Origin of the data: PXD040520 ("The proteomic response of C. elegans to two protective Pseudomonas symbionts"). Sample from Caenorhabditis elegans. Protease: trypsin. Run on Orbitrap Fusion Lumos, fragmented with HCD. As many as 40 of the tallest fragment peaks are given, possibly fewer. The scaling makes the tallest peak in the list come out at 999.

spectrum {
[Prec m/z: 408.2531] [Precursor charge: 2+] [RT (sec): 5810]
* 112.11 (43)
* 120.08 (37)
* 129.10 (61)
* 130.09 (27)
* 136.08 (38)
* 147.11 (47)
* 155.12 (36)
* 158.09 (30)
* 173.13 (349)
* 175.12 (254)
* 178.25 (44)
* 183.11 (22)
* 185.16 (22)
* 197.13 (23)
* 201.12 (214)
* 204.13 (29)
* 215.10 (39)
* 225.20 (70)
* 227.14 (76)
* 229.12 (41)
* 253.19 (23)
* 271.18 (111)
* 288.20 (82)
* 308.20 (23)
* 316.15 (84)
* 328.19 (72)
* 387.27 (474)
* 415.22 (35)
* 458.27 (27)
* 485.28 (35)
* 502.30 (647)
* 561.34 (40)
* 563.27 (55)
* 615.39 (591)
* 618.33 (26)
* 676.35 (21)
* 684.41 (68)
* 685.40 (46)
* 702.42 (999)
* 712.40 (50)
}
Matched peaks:
mz,ion
175.12,y1 +R
288.20,y2 +L
387.27,y3 +V
502.30,y4 +D
615.39,y5 +I
702.42,y6 +S
201.12,b2 +LS
158.09,y1-NH3
271.18,y2-NH3
485.28,y4-NH3
684.41,y6-H2O
685.40,y6-NH3
183.11,b2-H2O
173.13,a2
215.10,int. DV
229.12,int. ID
316.15,int. SID
328.19,int. IDV
415.22,int. SIDV
Possible sequences: {"LSIDVLR": "50%", "LSLDVLR": "50%"}
Precursor neutral mass: 814.492 Da